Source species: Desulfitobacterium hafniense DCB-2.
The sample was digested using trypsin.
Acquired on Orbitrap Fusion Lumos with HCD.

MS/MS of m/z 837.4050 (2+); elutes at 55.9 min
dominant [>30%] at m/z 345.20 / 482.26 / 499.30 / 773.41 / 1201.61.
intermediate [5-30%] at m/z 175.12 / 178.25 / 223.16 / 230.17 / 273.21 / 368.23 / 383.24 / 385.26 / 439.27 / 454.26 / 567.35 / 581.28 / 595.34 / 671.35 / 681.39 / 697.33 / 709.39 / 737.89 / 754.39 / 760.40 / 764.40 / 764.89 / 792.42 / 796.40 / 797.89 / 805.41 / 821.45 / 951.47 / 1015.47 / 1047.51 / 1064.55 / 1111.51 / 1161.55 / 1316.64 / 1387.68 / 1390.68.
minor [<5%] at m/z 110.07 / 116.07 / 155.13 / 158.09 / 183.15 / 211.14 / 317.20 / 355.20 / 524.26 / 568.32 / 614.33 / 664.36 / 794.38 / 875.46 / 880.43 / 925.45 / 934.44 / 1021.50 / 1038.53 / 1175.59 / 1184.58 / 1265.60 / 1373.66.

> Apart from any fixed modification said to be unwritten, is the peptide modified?
Yes, it carries a TMT 6/10/11-plex tag on the N-terminus, oxidation on M5 and oxidation on M6.

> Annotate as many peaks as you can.
y1 (175.12); y3 (385.26); y4 (499.30); y5 (614.33); y6 (671.35); b1 (345.20); b2 (482.26); b3 (595.34); b4 (709.39); y1-17 (158.09); y3-17 (368.23); y7-64 (754.39); y9-64 (1015.47); b5-64 (792.42); b8-64 (1111.51); a1 (317.20); a2 (454.26); a3 (567.35); a4 (681.39); parent-64(2+) (805.41); imm H (110.07); cleaved tag (230.17)

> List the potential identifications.
(+229.16)-DHINM(+15.99)M(+15.99)GDNPLR, 0.99